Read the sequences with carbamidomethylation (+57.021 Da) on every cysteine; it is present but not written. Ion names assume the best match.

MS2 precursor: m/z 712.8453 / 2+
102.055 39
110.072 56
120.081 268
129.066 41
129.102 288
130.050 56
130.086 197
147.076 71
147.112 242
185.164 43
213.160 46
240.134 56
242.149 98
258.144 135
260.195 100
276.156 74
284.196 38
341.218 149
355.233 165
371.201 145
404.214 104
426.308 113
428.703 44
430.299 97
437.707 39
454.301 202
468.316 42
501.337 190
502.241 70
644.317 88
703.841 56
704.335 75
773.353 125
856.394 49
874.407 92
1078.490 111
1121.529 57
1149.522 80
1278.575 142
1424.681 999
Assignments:
147.112: y1+ +K
276.156: y2+ +E
404.214: y4+ +GA
371.201: b3+ +RVD
502.241: b4+ +M
644.317: b6+ +AA
773.353: b7+ +E
874.407: b8+ +T
437.707: b8++
1078.490: b10+ +FG
1149.522: b11+ +A
1278.575: b12+ +E
129.102: y1-H2O+
130.086: y1-NH3+
258.144: y2-H2O+
856.394: b8-H2O+
428.703: b8-H2O++
703.841: p-H2O++
704.335: p-NH3++
1424.681: p+
129.066: internal GA
102.055: immonium E
120.081: immonium F
Top hit: RVDMAAETFGAEK
ID confidence: very high, 99%
Mods: none | Elemental formula: C60H97N17O21S | Calculated mass: 1423.6766 Da | Precursor error: -0.4 ppm | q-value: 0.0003 | Residues whose order the peaks leave open: R1-D3

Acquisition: The proteins had been digested by trypsin. The instrument used was Q Exactive. Fragment m/z values are singly charged equivalents where a charge could be assigned, and as recorded otherwise.